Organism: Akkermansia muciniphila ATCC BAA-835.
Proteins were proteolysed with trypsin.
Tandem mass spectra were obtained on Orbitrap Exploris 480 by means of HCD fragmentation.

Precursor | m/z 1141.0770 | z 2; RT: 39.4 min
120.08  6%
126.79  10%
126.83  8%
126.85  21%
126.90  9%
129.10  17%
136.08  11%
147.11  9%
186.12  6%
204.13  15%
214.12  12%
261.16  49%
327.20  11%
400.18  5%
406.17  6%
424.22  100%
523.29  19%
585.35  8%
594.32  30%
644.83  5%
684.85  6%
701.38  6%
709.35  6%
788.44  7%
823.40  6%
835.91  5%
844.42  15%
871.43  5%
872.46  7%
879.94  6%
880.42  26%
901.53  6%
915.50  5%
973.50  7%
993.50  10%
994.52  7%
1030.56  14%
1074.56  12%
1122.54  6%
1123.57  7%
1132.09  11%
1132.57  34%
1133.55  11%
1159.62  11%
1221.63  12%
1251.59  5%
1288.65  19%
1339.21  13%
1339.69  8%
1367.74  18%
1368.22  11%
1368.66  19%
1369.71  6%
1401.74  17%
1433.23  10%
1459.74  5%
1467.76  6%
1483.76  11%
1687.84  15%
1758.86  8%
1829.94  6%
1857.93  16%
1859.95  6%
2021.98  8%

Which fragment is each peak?
y1-H2O 129.10
Y immonium 136.08
y1 147.11
y2-H2O 186.12
y2 204.13
y3 261.16
int(LGND) 400.18
b3 406.17
y4 424.22
y5 523.29
y6 594.32
b10^2+ 644.83
b11^2+ 701.38
y7 709.35
b6 788.44
y8 823.40
b14-NH3^2+ 835.91
b14^2+ 844.42
b15-NH3^2+ 871.43
b15^2+ 879.94
y9 880.42
b7 901.53
y10 993.50
b8 1030.56
y11 1122.54
prec-H2O^2+ 1132.09
prec-NH3^2+ 1132.57
b9 1159.62
y12 1251.59
b10 1288.65
b11 1401.74
b14 1687.84
b15 1758.86
a16 1829.94
b16 1857.93

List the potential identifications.
1. YNQLLRIEEELGNDAVYGGK	firm
Likely co-fragmented peptide: VNLMTMGPEGAKITNASQLVFFTTATDRNPAK/3 at m/z 1141.92, with b2 214.12, b3 327.20, y5 585.35, y8 872.46, y9 973.50, y10 1074.56, y11 1221.63, y13 1467.76